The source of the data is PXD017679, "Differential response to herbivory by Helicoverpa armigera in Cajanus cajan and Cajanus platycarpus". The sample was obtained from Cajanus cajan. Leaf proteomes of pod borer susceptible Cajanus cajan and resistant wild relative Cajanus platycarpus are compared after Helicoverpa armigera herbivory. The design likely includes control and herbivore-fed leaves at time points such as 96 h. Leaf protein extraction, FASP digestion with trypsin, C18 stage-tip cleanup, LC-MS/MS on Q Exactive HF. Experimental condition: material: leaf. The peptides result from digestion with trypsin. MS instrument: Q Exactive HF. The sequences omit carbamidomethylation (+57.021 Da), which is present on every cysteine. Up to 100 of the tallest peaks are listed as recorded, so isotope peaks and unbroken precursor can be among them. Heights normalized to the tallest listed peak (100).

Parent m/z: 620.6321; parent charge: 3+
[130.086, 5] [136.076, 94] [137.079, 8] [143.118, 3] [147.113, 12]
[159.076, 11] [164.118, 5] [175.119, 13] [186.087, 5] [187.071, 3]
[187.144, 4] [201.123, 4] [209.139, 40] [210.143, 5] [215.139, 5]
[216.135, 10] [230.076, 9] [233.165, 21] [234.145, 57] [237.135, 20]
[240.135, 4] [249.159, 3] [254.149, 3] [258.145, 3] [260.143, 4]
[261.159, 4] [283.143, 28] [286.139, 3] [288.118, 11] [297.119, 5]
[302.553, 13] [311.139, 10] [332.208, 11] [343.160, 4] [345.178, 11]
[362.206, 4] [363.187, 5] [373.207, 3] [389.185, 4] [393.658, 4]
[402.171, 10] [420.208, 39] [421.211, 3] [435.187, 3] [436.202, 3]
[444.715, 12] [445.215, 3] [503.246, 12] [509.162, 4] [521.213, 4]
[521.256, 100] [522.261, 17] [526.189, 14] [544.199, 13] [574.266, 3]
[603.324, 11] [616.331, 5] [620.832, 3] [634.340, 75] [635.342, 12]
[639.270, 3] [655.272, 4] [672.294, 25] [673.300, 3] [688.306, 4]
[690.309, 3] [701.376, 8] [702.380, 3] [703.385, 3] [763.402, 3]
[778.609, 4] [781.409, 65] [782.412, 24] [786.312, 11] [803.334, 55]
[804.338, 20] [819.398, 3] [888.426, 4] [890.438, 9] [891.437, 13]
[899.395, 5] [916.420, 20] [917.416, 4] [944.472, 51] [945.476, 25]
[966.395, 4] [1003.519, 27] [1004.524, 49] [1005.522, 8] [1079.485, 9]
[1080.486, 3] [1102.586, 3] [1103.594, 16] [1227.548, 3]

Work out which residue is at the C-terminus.
Lysine [K].

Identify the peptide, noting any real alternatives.
  MKEGQNDIYFITGESK [99%]

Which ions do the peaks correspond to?
y1	147.11
y2	234.15
y3	363.19
y4	420.21
y5	521.26
y6	634.34
y7	781.41
y8	944.47
b2	260.14
b3	389.19
b5	574.27
b6	688.31
b7	803.33
b7(2+)	402.17
b8	916.42
b9	1079.49
y1-17	130.09
y2-18	216.14
y3-18	345.18
y5-18	503.25
y6-18	616.33
y7-18	763.40
b7-17	786.31
b7-17(2+)	393.66
b8-17	899.40
a8	888.43
TG internal	159.08
GQ internal	186.09
EG internal	187.07
IT-28 internal	187.14
IT internal	215.14
ND internal	230.08
FI-28 internal	233.17
KE-18 internal	240.14
KE internal	258.15
FI internal	261.16
YF-28 internal	283.14
TGE internal	288.12
YF internal	311.14
NDI internal	343.16
FIT internal	362.21
Y immonium	136.08
Y immonium+i	137.08
y4+i	421.21
y5+i	522.26
y6+i	635.34
y7+i	782.41
b7+i	804.34
b8+i	917.42
y8+i	945.48
b9+i	1080.49